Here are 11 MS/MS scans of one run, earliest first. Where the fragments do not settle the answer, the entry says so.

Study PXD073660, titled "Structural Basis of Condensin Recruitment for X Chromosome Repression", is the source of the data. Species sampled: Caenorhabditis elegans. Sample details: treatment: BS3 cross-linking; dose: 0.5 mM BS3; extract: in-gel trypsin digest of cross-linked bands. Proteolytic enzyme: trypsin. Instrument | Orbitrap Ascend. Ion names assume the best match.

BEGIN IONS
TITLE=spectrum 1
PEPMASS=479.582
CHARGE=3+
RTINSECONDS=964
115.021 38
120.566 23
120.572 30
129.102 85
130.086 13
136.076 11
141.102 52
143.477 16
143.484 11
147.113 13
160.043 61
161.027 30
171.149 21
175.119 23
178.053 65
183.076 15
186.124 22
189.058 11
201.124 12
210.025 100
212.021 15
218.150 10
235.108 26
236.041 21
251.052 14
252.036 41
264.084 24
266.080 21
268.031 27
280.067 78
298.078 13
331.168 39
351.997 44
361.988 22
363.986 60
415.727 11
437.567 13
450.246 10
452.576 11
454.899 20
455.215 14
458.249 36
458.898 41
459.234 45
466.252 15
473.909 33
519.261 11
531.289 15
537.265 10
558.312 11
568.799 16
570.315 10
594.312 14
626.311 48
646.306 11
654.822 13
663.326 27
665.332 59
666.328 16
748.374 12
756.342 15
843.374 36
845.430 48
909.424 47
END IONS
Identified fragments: 175.119 (y1+), 450.246 (y3+), 665.332 (y5+), 909.424 (y7+), 455.215 (y7++), 519.261 (y8++), 568.799 (y9++), 626.311 (y10++), 748.374 (y6-CH4SO+), 845.430 (y7-CH4SO+), 594.312 (y10-CH4SO++), 458.249 (precursor-CH4SO+++), 473.909 (precursor-NH3+++)
Call: K(cam)DVKPM(ox)SQQFR
Probability: 25%
Not ruled out: KD(cam)VKPM(ox)SQQFR 10%
These differ only in where the modification sits.

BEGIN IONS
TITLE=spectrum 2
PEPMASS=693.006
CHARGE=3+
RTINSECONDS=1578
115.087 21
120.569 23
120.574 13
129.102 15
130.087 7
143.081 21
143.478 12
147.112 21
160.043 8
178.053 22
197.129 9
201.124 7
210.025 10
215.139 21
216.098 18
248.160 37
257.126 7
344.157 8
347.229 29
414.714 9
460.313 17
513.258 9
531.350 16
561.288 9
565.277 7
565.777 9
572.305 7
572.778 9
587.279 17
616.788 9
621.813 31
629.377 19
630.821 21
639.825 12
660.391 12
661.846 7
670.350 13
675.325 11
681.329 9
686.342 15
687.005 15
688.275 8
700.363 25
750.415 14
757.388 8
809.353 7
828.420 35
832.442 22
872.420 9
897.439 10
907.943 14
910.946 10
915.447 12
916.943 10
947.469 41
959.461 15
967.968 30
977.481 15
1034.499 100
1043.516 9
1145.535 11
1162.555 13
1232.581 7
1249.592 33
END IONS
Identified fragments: 147.112 (y1+), 248.160 (y2+), 347.229 (y3+), 460.313 (y4+), 531.350 (y5+), 660.391 (y6+), 832.442 (y7+), 947.469 (y8+), 1034.499 (y9+), 1162.555 (y10+), 1249.592 (y11+), 910.946 (y16++), 967.968 (y17++), 143.081 (b2+), 257.126 (b3+), 344.157 (b4+), 587.279 (b6+), 700.363 (b7+), 828.420 (b8+), 414.714 (b8++), 915.447 (b9+), 1043.516 (b10+), 565.777 (b11++), 809.353 (b15++), 129.102 (y1-H2O+), 130.087 (y1-NH3+), 1145.535 (y10-NH3+), 572.778 (y10-H2O++), 616.788 (y11-NH3++), 959.461 (y17-NH3++), 897.439 (b9-H2O+), 513.258 (b10-H2O++), 115.087 (a2+), 687.005 (precursor-H2O+++), 201.124 (internal-VT), 216.098 (internal-QS)
Call: AANSKDIQSQSDD(cam)EALVTK
Probability: 70%

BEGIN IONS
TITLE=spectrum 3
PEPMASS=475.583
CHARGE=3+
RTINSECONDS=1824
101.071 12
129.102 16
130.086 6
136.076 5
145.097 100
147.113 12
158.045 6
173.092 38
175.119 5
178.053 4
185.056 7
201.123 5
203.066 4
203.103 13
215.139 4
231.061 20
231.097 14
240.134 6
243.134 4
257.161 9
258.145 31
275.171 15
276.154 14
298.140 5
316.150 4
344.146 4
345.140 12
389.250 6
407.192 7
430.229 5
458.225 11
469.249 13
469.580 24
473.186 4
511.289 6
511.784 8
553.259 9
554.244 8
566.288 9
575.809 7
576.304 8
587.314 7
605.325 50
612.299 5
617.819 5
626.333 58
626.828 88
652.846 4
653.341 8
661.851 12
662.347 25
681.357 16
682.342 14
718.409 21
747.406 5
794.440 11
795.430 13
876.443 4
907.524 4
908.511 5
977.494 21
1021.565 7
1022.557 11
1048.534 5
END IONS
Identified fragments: 147.113 (y1+), 275.171 (y2+), 553.259 (y4+), 681.357 (y5+), 794.440 (y6+), 907.524 (y7+), 1021.565 (y8+), 511.289 (y8++), 575.809 (y9++), 626.333 (y10++), 661.851 (y11++), 173.092 (b2+), 129.102 (y1-H2O+), 130.086 (y1-NH3+), 257.161 (y2-H2O+), 258.145 (y2-NH3+), 617.819 (y10-NH3++), 652.846 (y11-H2O++), 653.341 (y11-NH3++), 612.299 (b6-H2O+), 566.288 (b10-H2O++), 145.097 (a2+), 469.249 (precursor-H2O+++), 469.580 (precursor-NH3+++), 203.103 (internal-TE-CO), 231.097 (internal-TE), 345.140 (internal-TEN), 407.192 (internal-KYD), 458.225 (internal-TENL), 101.071 (imm Q), 136.076 (imm Y), 626.828 (y10++ isotope), 662.347 (y11++ isotope)
Call: TATENLIKYDQK with an M+1 precursor
Probability: 35%
Not ruled out: TATEN(deam)LIKYDQK 25%; TATENLIKYDQ(deam)K 15%

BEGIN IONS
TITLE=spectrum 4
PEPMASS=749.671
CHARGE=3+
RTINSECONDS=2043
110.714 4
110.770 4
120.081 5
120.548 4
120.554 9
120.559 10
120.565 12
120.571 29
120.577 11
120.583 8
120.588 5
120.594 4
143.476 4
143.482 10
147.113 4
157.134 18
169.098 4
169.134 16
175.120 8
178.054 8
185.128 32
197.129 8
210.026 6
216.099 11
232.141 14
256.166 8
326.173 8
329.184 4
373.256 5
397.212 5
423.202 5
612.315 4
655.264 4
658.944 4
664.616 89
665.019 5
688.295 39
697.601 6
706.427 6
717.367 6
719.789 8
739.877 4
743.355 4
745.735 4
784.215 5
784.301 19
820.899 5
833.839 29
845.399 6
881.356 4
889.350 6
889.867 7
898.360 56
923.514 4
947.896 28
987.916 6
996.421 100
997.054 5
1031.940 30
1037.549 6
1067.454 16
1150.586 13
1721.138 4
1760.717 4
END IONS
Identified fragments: 175.120 (y1+), 232.141 (y2+), 845.399 (y7+), 423.202 (y7++), 655.264 (y11++), 719.789 (y12++), 784.301 (y13++), 833.839 (y14++), 898.360 (y15++), 947.896 (y16++), 996.421 (y17++), 664.616 (y17+++), 1031.940 (y18++), 688.295 (y18+++), 1067.454 (y19++), 185.128 (b2+), 256.166 (b3+), 889.350 (y15-H2O++), 987.916 (y17-NH3++), 157.134 (a2+), 169.098 (internal-AP), 169.134 (internal-PV-CO), 197.129 (internal-PV), 326.173 (internal-PVE)
Call: LAAPVEVEEM(diox)EGDNNRNDGR
Probability: 85%
Calculated mass: 2245.9870 Da
Order not fixed by the main ion series: M10-D13, N14-D18

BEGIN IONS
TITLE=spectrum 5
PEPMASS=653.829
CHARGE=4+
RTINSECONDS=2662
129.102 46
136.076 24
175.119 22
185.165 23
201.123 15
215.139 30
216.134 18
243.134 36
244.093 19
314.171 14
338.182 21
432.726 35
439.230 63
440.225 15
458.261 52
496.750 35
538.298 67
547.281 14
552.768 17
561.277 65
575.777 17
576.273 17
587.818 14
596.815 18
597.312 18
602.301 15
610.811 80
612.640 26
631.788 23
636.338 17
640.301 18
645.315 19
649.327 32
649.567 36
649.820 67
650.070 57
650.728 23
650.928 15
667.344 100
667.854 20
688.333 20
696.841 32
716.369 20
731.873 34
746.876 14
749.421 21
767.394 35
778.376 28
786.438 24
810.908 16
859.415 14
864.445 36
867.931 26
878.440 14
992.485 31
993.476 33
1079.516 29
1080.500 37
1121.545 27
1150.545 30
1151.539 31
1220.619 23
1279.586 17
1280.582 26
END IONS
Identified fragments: 175.119 (y1+), 338.182 (y2+), 439.230 (y3+), 538.298 (y4+), 667.344 (y5+), 878.440 (y7+), 1079.516 (y9+), 1150.545 (y10+), 575.777 (y10++), 1279.586 (y11+), 640.301 (y11++), 696.841 (y12++), 216.134 (b2+), 636.338 (b5+), 749.421 (b6+), 864.445 (b7+), 432.726 (b7++), 1121.545 (b9+), 561.277 (b9++), 1220.619 (b10+), 610.811 (b10++), 731.873 (b12++), 767.394 (b13++), 810.908 (b14++), 867.931 (b15++), 649.327 (b17+++), 778.376 (y6-NH3+), 631.788 (y11-NH3++), 688.333 (y12-NH3++), 552.768 (b9-NH3++), 602.301 (b10-NH3++), 859.415 (b15-NH3++), 649.567 (precursor-NH3++++), 201.123 (internal-VT), 215.139 (internal-EL-CO), 243.134 (internal-EL), 244.093 (internal-DQ), 314.171 (internal-IEA), 136.076 (imm Y), 649.820 (precursor-NH3++++ isotope), 650.070 (precursor-NH3++++ 2nd isotope), 1151.539 (y10+ isotope), 1280.582 (y11+ isotope)
Call: SKKYELDQEVIEASNT(-h2o)QEVTYR
Probability: 70%
Not ruled out: SKKYELDQEVIEASNTQE(-h2o)VTYR 20%
These differ only in where the modification sits.

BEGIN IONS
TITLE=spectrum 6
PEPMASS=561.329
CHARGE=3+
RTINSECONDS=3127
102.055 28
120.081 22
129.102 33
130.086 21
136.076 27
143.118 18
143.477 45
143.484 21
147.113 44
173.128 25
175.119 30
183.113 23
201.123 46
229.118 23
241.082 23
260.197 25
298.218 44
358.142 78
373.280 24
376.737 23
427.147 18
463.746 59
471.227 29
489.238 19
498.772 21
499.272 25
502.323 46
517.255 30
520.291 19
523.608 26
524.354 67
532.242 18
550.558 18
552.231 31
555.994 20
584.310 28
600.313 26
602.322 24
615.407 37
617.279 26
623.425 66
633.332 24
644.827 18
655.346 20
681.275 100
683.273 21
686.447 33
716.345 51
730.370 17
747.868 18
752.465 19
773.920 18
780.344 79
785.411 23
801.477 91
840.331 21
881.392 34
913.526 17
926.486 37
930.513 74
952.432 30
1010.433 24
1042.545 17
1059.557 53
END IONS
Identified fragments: 147.113 (y1+), 260.197 (y2+), 373.280 (y3+), 502.323 (y4+), 615.407 (y5+), 686.447 (y6+), 801.477 (y7+), 930.513 (y8+), 1059.557 (y9+), 524.354 (b4+), 623.425 (b5+), 752.465 (b6+), 376.737 (b6++), 498.772 (b8++), 655.346 (b11++), 129.102 (y1-H2O+), 130.086 (y1-NH3+), 102.055 (imm E), 499.272 (b8++ isotope)
Call: (cam)-KKPLVEEDALEILK
Probability: 40%
Not ruled out: KK(cam)PLVEEDALEILK 25%; K(cam)KPLVEEDALEILK 10%
These differ only in where the modification sits.

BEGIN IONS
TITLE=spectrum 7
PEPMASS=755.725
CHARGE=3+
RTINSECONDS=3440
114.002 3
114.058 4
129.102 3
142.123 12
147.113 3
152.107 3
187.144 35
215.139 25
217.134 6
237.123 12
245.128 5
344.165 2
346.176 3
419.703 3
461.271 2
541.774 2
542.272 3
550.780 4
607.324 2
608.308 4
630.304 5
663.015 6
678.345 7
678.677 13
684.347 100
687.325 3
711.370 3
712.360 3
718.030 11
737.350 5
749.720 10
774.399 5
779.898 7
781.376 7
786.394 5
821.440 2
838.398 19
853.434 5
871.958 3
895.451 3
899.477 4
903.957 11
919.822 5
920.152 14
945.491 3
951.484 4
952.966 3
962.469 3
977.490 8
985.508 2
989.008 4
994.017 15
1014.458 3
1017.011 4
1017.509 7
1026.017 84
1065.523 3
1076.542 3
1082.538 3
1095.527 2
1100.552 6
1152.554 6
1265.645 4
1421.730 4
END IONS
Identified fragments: 147.113 (y1+), 461.271 (y3+), 608.308 (y4+), 737.350 (y5+), 838.398 (y6+), 419.703 (y6++), 951.484 (y7+), 1065.523 (y8+), 1152.554 (y9+), 1265.645 (y10+), 1421.730 (y12+), 711.370 (y12++), 779.898 (y13++), 853.434 (y14++), 903.957 (y15++), 977.490 (y16++), 1026.017 (y17++), 684.347 (y17+++), 1076.542 (y18++), 718.030 (y18+++), 215.139 (b2+), 129.102 (y1-H2O+), 774.399 (y6-CH4SO+), 871.958 (y15-CH4SO++), 895.451 (y15-NH3++), 945.491 (y16-CH4SO++), 994.017 (y17-CH4SO++), 1017.011 (y17-H2O++), 1017.509 (y17-NH3++), 187.144 (a2+), 749.720 (precursor-H2O+++), 217.134 (internal-PF-CO), 245.128 (internal-PF), 346.176 (internal-TPF), 630.304 (internal-PFTFH), 687.325 (internal-PFTFHG)
Call: ITPFTFHGVISNITEM(ox)K(cam)EK
Probability: 60%
Not ruled out: ITPFTFHGVISNITEM(ox)KE(cam)K 10%
These differ only in where the modification sits.

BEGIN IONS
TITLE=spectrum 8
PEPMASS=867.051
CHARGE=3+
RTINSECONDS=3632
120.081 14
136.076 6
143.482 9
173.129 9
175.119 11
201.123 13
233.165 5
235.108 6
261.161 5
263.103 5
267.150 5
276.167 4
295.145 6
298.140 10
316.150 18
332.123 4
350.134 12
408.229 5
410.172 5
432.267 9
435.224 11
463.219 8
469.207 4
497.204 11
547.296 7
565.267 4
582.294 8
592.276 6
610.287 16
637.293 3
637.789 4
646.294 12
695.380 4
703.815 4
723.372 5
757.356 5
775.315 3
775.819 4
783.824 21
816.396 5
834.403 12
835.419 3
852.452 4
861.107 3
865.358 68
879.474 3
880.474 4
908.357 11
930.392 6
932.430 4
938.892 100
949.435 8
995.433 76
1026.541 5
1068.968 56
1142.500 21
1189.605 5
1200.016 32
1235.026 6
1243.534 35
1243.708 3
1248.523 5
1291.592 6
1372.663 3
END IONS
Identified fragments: 834.403 (y7+), 949.435 (y8+), 1291.592 (y11+), 646.294 (y11++), 703.815 (y12++), 783.824 (y13++), 865.358 (y14++), 938.892 (y15++), 995.433 (y16++), 1068.968 (y17++), 1142.500 (y18++), 1200.016 (y19++), 1243.534 (y20++), 201.123 (b2+), 316.150 (b3+), 463.219 (b4+), 610.287 (b5+), 723.372 (b6+), 816.396 (y7-H2O+), 637.293 (y11-H2O++), 637.789 (y11-NH3++), 775.315 (y13-NH3++), 1235.026 (y20-NH3++), 298.140 (b3-H2O+), 592.276 (b5-H2O+), 173.129 (a2+), 435.224 (a4+), 582.294 (a5+), 695.380 (a6+), 233.165 (internal-FL-CO), 235.108 (internal-DF-CO), 261.161 (internal-FL), 263.103 (internal-DF), 267.150 (internal-FF-CO), 295.145 (internal-FF), 332.123 (internal-SDF-H2O), 350.134 (internal-SDF), 408.229 (internal-FFL), 410.172 (internal-DFF), 497.204 (internal-SDFF), 120.081 (imm F), 136.076 (imm Y), 775.819 (y13-NH3++ isotope)
Call: ISDFFLFYC(cam)DQVDDATDDT(fo)RK
Probability: 85%
Calculated mass: 2598.1220 Da
Order not fixed by the main ion series: Q11-D13, A15-K21

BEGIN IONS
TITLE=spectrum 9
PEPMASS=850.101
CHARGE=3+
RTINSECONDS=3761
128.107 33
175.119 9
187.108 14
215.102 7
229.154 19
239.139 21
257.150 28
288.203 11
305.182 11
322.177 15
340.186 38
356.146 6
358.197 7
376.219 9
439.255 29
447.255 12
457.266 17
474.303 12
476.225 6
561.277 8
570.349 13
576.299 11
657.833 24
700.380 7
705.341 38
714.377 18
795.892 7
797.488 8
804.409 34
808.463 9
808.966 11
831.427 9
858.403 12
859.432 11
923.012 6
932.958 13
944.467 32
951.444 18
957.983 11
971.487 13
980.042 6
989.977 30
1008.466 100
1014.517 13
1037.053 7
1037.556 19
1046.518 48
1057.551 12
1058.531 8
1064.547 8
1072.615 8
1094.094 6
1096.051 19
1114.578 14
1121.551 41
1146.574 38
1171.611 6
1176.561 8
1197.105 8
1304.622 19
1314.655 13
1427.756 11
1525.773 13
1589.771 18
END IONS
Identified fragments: nothing assigned
Call: unassigned

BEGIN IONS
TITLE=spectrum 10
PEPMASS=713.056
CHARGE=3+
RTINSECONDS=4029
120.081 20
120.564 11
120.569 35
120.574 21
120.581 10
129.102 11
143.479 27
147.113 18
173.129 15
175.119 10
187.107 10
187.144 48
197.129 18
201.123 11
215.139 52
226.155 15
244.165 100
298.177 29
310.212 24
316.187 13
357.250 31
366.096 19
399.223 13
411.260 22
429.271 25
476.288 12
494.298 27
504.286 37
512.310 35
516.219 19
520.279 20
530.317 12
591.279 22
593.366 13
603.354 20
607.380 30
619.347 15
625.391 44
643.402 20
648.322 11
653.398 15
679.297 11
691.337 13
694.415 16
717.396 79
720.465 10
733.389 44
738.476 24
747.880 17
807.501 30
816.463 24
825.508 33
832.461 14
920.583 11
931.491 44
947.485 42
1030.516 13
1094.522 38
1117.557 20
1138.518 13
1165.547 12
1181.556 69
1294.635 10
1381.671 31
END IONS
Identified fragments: 147.113 (y1+), 244.165 (y2+), 357.250 (y3+), 520.279 (y4+), 619.347 (y5+), 733.389 (y6+), 832.461 (y7+), 947.485 (y8+), 1094.522 (y9+), 1181.556 (y10+), 591.279 (y10++), 1294.635 (y11+), 1381.671 (y12+), 691.337 (y12++), 747.880 (y13++), 215.139 (b2+), 429.271 (b4+), 530.317 (b5+), 643.402 (b6+), 129.102 (y1-H2O+), 226.155 (y2-H2O+), 1117.557 (y10-CH4SO+), 197.129 (b2-H2O+), 310.212 (b3-H2O+), 411.260 (b4-H2O+), 512.310 (b5-H2O+), 625.391 (b6-H2O+), 738.476 (b7-H2O+), 825.508 (b8-H2O+), 187.144 (a2+), 173.129 (internal-LS-CO), 201.123 (internal-LS), 298.177 (internal-TIT-H2O), 316.187 (internal-TIT)
Call: LTITTILSLSM(ox)DVNVM(diox)LPK
Probability: 90%
Calculated mass: 2136.1422 Da
Order not fixed by the main ion series: L1-T2, I3-T4

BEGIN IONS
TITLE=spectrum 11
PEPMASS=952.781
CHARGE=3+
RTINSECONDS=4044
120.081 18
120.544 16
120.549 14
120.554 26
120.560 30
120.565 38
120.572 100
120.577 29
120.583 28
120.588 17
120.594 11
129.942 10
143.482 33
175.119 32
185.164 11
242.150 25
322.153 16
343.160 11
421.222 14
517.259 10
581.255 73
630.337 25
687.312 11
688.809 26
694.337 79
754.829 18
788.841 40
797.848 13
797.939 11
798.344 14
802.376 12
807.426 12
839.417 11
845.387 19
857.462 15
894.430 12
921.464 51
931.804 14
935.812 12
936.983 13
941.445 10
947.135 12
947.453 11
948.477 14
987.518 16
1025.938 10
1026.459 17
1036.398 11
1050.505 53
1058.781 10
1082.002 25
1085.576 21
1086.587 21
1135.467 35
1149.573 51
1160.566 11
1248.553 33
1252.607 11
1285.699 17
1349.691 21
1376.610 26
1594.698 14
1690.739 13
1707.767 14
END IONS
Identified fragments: 175.119 (y1+), 322.153 (y2+), 421.222 (y3+), 581.255 (y4+), 694.337 (y5+), 807.426 (y6+), 921.464 (y7+), 1050.505 (y8+), 1149.573 (y9+), 1349.691 (y11+), 1036.398 (b8+), 1135.467 (b9+), 1248.553 (b10+), 1376.610 (b11+), 688.809 (b11++), 797.848 (b13++), 1707.767 (b14+), 1082.002 (b18++), 630.337 (y5-CH4SO+), 857.462 (y7-CH4SO+), 1085.576 (y9-CH4SO+), 1285.699 (y11-CH4SO+), 788.841 (b13-H2O++), 1690.739 (b14-NH3+), 845.387 (b14-H2O++), 242.150 (internal-LQ), 343.160 (internal-VEN), 120.081 (imm F), 798.344 (b13++ isotope), 1086.587 (y9-CH4SO+ isotope)
Call: ADYEDH(cam)TFVLQMSIVENIIC(cam)VM(ox)R
Probability: 30%
Not ruled out: AD(cam)YEDHTFVLQMSIVENIIC(cam)VM(ox)R 15%; ADYED(cam)HTFVLQMSIVENIIC(cam)VM(ox)R 15%; ADYE(cam)DHTFVLQMSIVENIIC(cam)VM(ox)R 10%
These differ only in where the modification sits.